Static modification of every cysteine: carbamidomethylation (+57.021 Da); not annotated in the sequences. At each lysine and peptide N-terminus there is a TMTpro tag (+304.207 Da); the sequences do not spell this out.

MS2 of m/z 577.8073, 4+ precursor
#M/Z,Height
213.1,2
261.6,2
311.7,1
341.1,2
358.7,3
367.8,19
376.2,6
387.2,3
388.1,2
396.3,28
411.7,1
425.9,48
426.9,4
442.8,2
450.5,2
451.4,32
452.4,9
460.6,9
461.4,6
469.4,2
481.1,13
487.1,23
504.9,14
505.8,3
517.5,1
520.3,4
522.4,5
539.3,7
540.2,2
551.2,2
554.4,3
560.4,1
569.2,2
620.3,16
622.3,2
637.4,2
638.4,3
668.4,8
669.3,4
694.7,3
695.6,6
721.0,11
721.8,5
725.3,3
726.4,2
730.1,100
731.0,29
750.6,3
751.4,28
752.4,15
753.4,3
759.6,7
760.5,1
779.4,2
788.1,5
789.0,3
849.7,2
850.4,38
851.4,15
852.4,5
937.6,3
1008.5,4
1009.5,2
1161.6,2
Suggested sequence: MDAEVPDVNIEGPDAK
Posterior probability: 99%
Modifications: only the fixed ones
Elemental formula: C87[13C]14H164N20[15N]4O34S
Theoretical neutral mass: 2307.1914 Da
Intensity explained: 67%
Cleavages seen: 11 of 15
Source protein: Neuroblast differentiation-associated protein AHNAK (AHNAK, Q09666)
Protein positions: 1418-1433
Order taken from the database: M1-A3, P6-V8
Annotation:
367.8: y4(2+)
396.3: y5(2+)
425.9: b5(2+)
451.4: y1
452.4: y1 M+1
460.6: y6(2+)
522.4: y2
620.3: y3-NH3
622.3: b3
637.4: y3
638.4: b9(2+)
721.0: y11-H2O(2+)
730.1: y11(2+)
750.6: b11-H2O(2+)
751.4: b4
752.4: b4 M+1
759.6: b11(2+)
788.1: b12(2+)
850.4: b5
851.4: b5 M+1
1161.6: b8

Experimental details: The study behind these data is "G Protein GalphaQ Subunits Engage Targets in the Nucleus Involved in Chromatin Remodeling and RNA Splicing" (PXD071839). Source species: Homo sapiens. Experimental condition: strain: HEK293A; material: cells; extract: streptavidin pulldown of biotinylated proteins; multiplexed conditions: Galphaq(Q209L)-TurboID, Galphaq(wild type)-TurboID, TurboID-CaaX control. Protease used: trypsin. Spectra were recorded on Orbitrap Fusion using CID fragmentation. Fragment m/z values are accurate only to about 0.5.